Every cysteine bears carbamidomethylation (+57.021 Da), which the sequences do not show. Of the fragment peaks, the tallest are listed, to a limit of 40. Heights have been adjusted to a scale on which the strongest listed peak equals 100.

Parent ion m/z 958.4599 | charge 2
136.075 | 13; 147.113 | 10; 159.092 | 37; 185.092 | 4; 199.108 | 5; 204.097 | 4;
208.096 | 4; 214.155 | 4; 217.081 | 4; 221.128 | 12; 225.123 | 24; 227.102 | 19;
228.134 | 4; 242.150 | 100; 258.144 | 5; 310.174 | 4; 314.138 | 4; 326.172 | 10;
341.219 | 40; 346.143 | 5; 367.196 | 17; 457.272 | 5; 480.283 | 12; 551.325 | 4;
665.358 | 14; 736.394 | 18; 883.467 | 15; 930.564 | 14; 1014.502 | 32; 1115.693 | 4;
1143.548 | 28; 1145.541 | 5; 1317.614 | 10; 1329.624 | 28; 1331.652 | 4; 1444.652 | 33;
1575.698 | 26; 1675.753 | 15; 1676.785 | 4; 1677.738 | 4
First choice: LQVMDWEMFANALGYK
Match confidence: 99%
Mods: none | Molecular formula: C88H130N20O24S2 | Calculated monoisotopic mass: 1914.9008 Da | Precursor mass error: +2.3 ppm | Explained intensity: 77% | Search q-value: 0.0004 | From protein: beta-N-acetylhexosaminidase (NEMVEDRAFT_v1g201552, A7RSQ4) | Position in protein: 789-804 | Protein's organism: Nematostella vectensis | Measured neutral mass: 1914.905 Da | Residues the ladder does not order: L1-Q2
What each peak is:
* 147.113 = y1
* 310.174 = y2
* 367.196 = y3
* 480.283 = y4
* 551.325 = y5
* 665.358 = y6
* 736.394 = y7
* 883.467 = y8
* 1014.502 = y9
* 1143.548 = y10
* 1329.624 = y11
* 1444.652 = y12
* 1575.698 = y13
* 242.150 = b2
* 341.219 = b3
* 225.123 = b2-NH3
* 214.155 = a2
* 228.134 = int. QV
* 346.143 = int. VMD
* 136.075 = Y immonium
* 159.092 = W immonium

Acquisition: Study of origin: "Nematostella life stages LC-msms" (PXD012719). Biological source: Nematostella vectensis. For digestion, trypsin was used. Source instrument: Q Exactive. Fragments with a clear isotope pattern were recalculated as singly charged ions.